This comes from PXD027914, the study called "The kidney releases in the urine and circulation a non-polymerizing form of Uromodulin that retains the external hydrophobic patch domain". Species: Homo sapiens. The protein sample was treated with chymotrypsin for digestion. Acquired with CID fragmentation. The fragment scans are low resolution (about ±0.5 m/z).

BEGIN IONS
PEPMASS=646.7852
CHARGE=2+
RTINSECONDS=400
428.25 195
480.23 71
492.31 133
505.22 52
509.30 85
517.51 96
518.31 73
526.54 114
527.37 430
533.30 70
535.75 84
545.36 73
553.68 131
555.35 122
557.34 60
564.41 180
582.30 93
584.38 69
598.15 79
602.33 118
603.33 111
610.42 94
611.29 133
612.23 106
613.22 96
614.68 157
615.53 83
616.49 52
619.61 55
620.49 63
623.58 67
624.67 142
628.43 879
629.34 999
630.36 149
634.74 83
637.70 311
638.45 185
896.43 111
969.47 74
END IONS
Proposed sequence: GQ[Deamidated]HRSGSGQSSGF
Confidence: probable
Chemical formula: C51H77N19O21; Theoretical neutral mass: 1291.5541 Da; Mass error: +1.3 ppm; Explained intensity: 13%; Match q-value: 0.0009; Measured neutral mass: 1291.556 Da; Residues the ladder does not order: G1-H3, S5-S7, G8-Q9, S10-F13
Peak identities:
b_4 480.23
b_12++ or y_6-H2O 564.41
y_6 582.30
parent-H2O++ 637.70
b_9 896.43
y_10 969.47